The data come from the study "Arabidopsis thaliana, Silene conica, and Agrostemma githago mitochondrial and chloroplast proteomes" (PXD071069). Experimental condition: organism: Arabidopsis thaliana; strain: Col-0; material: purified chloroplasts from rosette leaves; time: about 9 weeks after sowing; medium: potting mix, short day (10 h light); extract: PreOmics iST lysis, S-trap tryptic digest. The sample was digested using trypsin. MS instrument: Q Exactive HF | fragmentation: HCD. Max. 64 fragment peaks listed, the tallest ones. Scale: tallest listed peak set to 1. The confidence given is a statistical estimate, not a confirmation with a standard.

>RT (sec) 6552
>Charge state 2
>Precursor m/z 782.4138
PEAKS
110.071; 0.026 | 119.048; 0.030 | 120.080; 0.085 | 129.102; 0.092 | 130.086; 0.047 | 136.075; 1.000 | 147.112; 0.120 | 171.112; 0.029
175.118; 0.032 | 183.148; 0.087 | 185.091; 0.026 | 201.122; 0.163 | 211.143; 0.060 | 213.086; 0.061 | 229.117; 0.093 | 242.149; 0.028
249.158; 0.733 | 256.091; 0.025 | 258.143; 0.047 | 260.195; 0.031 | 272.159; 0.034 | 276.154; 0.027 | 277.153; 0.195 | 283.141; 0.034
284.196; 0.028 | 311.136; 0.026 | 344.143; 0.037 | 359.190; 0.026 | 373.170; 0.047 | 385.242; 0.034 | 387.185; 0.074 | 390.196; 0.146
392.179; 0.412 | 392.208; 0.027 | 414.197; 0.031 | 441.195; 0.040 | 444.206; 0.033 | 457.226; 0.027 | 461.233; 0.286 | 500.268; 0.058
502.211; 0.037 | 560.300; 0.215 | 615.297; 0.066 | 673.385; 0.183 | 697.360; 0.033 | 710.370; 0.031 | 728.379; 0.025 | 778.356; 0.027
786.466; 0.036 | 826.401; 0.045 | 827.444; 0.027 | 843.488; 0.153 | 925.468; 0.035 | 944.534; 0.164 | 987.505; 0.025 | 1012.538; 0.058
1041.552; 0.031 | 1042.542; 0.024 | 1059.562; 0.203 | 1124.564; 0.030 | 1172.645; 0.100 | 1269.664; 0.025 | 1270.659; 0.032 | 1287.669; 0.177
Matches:
#1 YLDLDTGIIVANEK [high]
Elemental formula: C70H114N16O24
Calculated mass: 1562.8192 Da
Bond coverage: 12 of 13
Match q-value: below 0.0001
Measured neutral mass: 1562.813 Da
Peak annotations:
- 147.112: y1 +K
- 276.154: y2 +E
- 390.196: y3 +N
- 461.233: y4 +A
- 560.300: y5 +V
- 673.385: y6 +I
- 786.466: y7 +I
- 843.488: y8 +G
- 944.534: y9 +T
- 1059.562: y10 +D
- 1172.645: y11 +L
- 1287.669: y12 +D
- 277.153: b2 +YL
- 392.179: b3 +D
- 778.356: b7
- 129.102: y1-H2O
- 130.086: y1-NH3
- 258.143: y2-H2O
- 373.170: y3-NH3
- 444.206: y4-NH3
- 1041.552: y10-H2O
- 1042.542: y10-NH3
- 1269.664: y12-H2O
- 1270.659: b12-H2O
- 249.158: a2
- 171.112: internal GI
- 201.122: internal LD-CO
- 229.117: internal LD
- 272.159: internal TGI
- 284.196: internal GII
- 344.143: internal DLD
- 385.242: internal TGII
- 387.185: internal LDTG
- 414.197: internal VANE
- 457.226: internal LDLD
- 136.075: Imm-Y